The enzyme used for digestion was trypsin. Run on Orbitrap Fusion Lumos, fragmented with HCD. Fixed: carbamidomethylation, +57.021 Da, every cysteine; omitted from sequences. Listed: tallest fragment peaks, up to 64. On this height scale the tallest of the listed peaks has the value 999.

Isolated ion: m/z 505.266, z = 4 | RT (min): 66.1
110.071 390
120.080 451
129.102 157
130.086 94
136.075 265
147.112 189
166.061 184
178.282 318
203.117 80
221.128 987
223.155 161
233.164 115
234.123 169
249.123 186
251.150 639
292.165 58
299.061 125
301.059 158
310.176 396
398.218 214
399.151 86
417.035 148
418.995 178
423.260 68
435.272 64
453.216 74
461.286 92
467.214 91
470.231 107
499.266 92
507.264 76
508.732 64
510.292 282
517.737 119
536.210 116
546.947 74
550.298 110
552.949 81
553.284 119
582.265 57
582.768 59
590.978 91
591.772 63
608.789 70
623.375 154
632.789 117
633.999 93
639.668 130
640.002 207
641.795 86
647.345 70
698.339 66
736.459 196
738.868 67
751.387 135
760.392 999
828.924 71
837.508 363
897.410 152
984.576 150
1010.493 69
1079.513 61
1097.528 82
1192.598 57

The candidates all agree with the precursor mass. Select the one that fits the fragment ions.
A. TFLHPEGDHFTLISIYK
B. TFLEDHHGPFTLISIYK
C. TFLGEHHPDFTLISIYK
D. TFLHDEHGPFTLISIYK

(A)

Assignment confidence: 0.99
Peaks accounted for:
760.392 → y13++
221.128 → a2
251.150 → int(LH)
120.080 → imm. F
310.176 → y2
110.071 → imm. H
837.508 → y7
510.292 → y4
136.075 → imm. Y
398.218 → int(FLH)
640.002 → y16+++ 13C
736.459 → y6
147.112 → y1
249.123 → b2
223.155 → int(LH-CO)
129.102 → y1-H2O
623.375 → y5
897.410 → b8
984.576 → y8
751.387 → y13-H2O++
639.668 → y16+++
517.737 → b9++
553.284 → y14+++ 13C
632.789 → b11-H2O++
536.210 → int(PEGDH)
130.086 → y1-NH3
499.266 → b4
641.795 → b11++
399.151 → int(PEGD)
552.949 → y14+++
507.264 → y13+++
828.924 → y14++
647.345 → y11++
423.260 → y3
698.339 → b12++
508.732 → b9-H2O++
582.768 → b10-H2O++ 13C
292.165 → y2-H2O
582.265 → b10-H2O++